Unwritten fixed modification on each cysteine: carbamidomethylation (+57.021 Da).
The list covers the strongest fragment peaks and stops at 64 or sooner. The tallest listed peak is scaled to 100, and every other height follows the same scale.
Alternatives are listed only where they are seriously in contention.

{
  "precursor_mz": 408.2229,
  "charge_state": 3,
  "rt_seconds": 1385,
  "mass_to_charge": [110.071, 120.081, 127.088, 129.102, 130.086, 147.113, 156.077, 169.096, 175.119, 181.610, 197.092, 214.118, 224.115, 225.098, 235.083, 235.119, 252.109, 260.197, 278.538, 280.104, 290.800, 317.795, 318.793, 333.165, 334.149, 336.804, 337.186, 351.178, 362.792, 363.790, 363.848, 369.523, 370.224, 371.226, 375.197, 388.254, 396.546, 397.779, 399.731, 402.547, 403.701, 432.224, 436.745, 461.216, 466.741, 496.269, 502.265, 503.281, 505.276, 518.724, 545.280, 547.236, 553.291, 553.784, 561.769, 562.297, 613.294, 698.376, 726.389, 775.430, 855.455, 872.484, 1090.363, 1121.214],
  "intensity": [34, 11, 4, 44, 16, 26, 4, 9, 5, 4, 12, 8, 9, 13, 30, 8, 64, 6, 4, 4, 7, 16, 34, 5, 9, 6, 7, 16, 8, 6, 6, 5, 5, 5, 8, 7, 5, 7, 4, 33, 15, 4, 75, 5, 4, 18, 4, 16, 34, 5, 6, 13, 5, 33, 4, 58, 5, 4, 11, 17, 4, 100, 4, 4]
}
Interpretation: VNHPGSKDQLK
Confidence: 0.99
Modifications: none; Chemical formula: C52H87N17O17; Organism: Homo sapiens; Neutral mass: 1221.647 Da; Residues the ladder does not order: G5-K7
Labelled peaks:
| m/z | ion |
|---|---|
| 110.07 | immonium H |
| 129.10 | y1-H2O |
| 130.09 | y1-NH3 |
| 147.11 | y1 |
| 197.09 | b2-NH3 |
| 214.12 | b2 |
| 224.12 | internal NH-CO |
| 235.12 | internal HP |
| 252.11 | internal NH |
| 260.20 | y2 |
| 333.17 | b3-H2O |
| 334.15 | b3-NH3 |
| 337.19 | y9³⁺ |
| 351.18 | b3 |
| 371.23 | y3-NH3 |
| 375.20 | y10³⁺ |
| 388.25 | y3 |
| 402.55 | prec-NH3³⁺ |
| 436.75 | y8²⁺ |
| 496.27 | y9-H2O²⁺ |
| 503.28 | y4 |
| 505.28 | y9²⁺ |
| 553.29 | y10-H2O²⁺ |
| 553.78 | y10-NH3²⁺ |
| 562.30 | y10²⁺ |
| 613.29 | internal PGSKDQ |
| 775.43 | y7 |
| 855.46 | y8-NH3 |
| 872.48 | y8 |

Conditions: The sample was taken from Homo sapiens. Proteolysis was carried out with trypsin. Precursors were fragmented using HCD.